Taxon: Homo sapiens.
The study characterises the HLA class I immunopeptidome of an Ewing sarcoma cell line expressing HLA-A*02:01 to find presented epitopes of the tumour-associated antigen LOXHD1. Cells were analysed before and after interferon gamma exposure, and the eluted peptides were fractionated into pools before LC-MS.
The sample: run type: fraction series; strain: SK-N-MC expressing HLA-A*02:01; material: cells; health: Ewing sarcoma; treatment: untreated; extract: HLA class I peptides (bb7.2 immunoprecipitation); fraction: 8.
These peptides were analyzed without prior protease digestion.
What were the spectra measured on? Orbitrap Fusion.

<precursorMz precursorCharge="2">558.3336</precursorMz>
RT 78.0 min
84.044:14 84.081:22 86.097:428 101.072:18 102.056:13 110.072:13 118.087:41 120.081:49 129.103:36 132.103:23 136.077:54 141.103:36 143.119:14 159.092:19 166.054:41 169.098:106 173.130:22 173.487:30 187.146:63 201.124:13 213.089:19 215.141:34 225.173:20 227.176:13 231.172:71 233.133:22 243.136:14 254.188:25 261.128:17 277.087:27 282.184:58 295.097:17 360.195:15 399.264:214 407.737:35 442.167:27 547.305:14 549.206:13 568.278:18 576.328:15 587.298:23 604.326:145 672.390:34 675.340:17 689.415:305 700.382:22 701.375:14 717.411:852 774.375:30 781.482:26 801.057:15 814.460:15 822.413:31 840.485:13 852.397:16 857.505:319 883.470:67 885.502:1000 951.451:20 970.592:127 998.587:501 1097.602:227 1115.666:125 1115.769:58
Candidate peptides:
1) RLNYGIPAIV, 0.99
Modified residues: none; Elemental formula: C52H86N14O13; Calculated monoisotopic mass: 1114.6499 Da; Error: +2.5 ppm; Matched intensity: 78%; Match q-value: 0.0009; Taxon: Homo sapiens; Neutral mass: 1114.653 Da; Order not fixed by the main ion series: R1-Y4
Peak identities:
86.10	imm L/I
118.09	y1
136.08	imm Y
141.10	internal-PA-CO
169.10	internal-PA
231.17	y2
282.18	internal-IPA
399.26	y4
407.74	b7++
547.31	b4
576.33	a5
587.30	b5-NH3
604.33	b5
689.42	a6
700.38	b6-NH3
717.41	b6
814.46	b7
857.51	a8
885.50	b8
970.59	a9
998.59	b9
1115.67	precursor